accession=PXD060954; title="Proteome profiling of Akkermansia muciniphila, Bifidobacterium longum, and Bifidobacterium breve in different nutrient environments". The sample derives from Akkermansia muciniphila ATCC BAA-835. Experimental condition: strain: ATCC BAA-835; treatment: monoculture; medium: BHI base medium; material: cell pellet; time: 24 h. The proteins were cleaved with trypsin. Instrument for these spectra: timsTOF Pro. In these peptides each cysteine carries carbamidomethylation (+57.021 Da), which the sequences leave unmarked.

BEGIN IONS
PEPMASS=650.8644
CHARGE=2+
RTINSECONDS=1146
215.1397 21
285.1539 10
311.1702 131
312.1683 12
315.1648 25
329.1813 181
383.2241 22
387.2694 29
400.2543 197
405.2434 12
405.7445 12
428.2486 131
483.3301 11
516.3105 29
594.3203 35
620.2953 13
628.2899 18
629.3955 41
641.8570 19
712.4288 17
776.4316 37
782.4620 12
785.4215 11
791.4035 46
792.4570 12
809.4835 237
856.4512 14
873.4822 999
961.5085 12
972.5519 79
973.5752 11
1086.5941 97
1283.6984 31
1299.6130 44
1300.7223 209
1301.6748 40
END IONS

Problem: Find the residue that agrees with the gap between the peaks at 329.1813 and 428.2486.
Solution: The gap amounts to 99.0673; the matching residue is valine (V) at residue mass 99.0684.

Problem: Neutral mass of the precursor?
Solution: 1299.714 Da, obtained as 2 × (m/z − 1.00728).

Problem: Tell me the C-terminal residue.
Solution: It is arginine (R).

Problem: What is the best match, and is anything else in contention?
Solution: {"LTNVPM[+15.9949]LEVLR": "99%"}

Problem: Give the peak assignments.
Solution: b2 215.1397, b3-H2O 311.1702, int(TNV) 315.1648, b3 329.1813, y3 387.2694, a4 400.2543, b4 428.2486, y4 516.3105, y10++ 594.3203, y5 629.3955, prec-H2O++ 641.8570, y6-CH4SO 712.4288, y6 776.4316, b7 785.4215, y7-CH4SO 809.4835, y7-NH3 856.4512, y7 873.4822, y8 972.5519, y9 1086.5941, prec 1300.7223